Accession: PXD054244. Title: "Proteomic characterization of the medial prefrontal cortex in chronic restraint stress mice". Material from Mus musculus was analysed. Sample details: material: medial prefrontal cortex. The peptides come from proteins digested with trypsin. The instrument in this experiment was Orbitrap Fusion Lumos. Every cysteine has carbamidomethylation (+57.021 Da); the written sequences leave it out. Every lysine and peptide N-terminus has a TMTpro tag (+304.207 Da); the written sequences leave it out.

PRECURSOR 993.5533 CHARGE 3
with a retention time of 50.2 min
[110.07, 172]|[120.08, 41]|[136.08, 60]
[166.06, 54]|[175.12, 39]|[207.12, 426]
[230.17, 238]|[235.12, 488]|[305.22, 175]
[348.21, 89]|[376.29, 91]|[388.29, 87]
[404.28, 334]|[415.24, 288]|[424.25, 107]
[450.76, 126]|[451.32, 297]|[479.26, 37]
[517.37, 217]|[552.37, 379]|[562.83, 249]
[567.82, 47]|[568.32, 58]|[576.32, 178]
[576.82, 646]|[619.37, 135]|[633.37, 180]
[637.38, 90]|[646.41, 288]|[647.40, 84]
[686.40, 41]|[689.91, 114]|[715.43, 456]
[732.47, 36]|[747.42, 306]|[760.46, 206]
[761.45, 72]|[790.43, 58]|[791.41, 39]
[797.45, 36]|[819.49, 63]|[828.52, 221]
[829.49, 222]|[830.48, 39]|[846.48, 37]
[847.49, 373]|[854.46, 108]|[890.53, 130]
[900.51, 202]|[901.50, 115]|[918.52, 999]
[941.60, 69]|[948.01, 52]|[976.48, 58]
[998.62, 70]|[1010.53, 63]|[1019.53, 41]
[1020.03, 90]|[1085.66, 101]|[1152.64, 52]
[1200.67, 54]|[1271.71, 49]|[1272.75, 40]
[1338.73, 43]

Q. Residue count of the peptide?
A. It has 22 residues.

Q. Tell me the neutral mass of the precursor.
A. The expression (m/z − 1.00728) × 3 evaluates to 2977.638 Da.

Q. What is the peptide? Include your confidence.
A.
#1 VLENSAPHLLDVDADSGLLYTK: 99%

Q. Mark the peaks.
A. b6 918.52; b8 2+ 576.82; int. PH 235.12; y3 715.43; int. PH-CO 207.12; y2 552.37; b5 847.49; b1 404.28; b11 2+ 747.42; y1 451.32; b3 646.41; y4 828.52; b2 517.37; b4 760.46; b6-H2O 900.51; b9 2+ 633.37; int. PHLLD 576.32; cleaved tag 305.22; immonium H 110.07; a6 890.53; b6-NH3 901.50; b10 2+ 689.91; b13 2+ 854.46; y7 1085.66; a1 376.29; b17 2+ isotope 1020.03; int. PHL 348.21; y6 998.62; y5 941.60; b17-H2O 2+ 1010.53; immonium Y 136.08; b8-NH3 2+ 568.32; y8 1200.67; b8 1152.64; y9 1271.71; b8-H2O 2+ 567.82; b17 2+ 1019.53; int. HLLD 479.26

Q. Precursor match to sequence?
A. theoretical_mz=993.5492; error=+4.1 ppm.